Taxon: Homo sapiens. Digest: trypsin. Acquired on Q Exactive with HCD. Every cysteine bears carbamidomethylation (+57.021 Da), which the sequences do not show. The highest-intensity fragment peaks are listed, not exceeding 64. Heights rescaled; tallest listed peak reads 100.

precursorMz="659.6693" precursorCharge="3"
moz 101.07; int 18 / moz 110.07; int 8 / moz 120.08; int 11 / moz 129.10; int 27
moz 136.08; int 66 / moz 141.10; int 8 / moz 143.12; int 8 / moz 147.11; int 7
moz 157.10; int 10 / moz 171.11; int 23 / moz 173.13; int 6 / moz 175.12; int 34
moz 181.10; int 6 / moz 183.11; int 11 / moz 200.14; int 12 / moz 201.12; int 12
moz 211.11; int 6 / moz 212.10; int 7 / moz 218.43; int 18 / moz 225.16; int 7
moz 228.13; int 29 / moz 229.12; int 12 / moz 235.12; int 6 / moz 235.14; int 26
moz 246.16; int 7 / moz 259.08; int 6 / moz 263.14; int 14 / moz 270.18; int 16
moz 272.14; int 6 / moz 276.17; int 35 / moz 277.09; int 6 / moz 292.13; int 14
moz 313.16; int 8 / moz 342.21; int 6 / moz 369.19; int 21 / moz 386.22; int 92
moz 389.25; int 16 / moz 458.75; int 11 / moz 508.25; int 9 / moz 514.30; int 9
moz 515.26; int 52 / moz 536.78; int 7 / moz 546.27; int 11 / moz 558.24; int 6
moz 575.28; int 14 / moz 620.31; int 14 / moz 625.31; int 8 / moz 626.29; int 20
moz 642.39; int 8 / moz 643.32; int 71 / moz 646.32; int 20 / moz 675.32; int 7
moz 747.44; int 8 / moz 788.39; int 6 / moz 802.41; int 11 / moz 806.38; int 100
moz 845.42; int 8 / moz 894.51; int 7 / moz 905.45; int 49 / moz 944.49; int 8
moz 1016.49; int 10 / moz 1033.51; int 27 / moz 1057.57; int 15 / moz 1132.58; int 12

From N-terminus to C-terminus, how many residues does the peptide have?
Number of residues: 16.

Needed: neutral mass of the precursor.
The m/z less the proton mass (1.00728), all multiplied by 3, is 1975.986 Da.

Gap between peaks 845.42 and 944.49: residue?
The gap equals 99.07 and corresponds to valine (V), which has a residue mass of 99.07.

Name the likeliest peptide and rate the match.
LGVEM[+15.9949]GK[+114.0429]VQVYQEPNR - 0.99

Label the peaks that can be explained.
175.12 [y1]; 386.22 [y3]; 515.26 [y4]; 643.32 [y5]; 806.38 [y6]; 905.45 [y7]; 1033.51 [y8]; 1132.58 [y9]; 171.11 [b2]; 270.18 [b3]; 546.27 [b5]; 845.42 [b7]; 944.49 [b8]; 536.78 [b9 2+]; 272.14 [y2-NH3]; 369.19 [y3-NH3]; 625.31 [y5-H2O]; 626.29 [y5-NH3]; 313.16 [y5-H2O 2+]; 1016.49 [y8-NH3]; 508.25 [y8-H2O 2+]; 143.12 [a2]; 129.10 [GV-CO internal]; 157.10 [GV internal]; 200.14 [VQ-CO internal]; 201.12 [VE-CO internal]; 211.11 [VE-H2O internal]; 212.10 [PN internal]; 228.13 [VQ internal]; 229.12 [VE internal]; 235.14 [VY-CO internal]; 259.08 [EM[+15.9949]-H2O internal]; 263.14 [VY internal]; 277.09 [EM[+15.9949] internal]; 292.13 [YQ internal]; 342.21 [K[+114.0429]V internal]; 101.07 [Q immonium]; 136.08 [Y immonium]

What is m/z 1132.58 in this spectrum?
m/z 1132.58 represents y9, namely the last 9 residues (VQVYQEPNR), charge 1+.

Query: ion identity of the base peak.
m/z 806.38, ion y6, the last 6 residues (YQEPNR), charge 1+.

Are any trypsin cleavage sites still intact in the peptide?
The peptide contains none.

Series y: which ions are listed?
y1, y3, y4, y5, y6, y7, y8 and y9.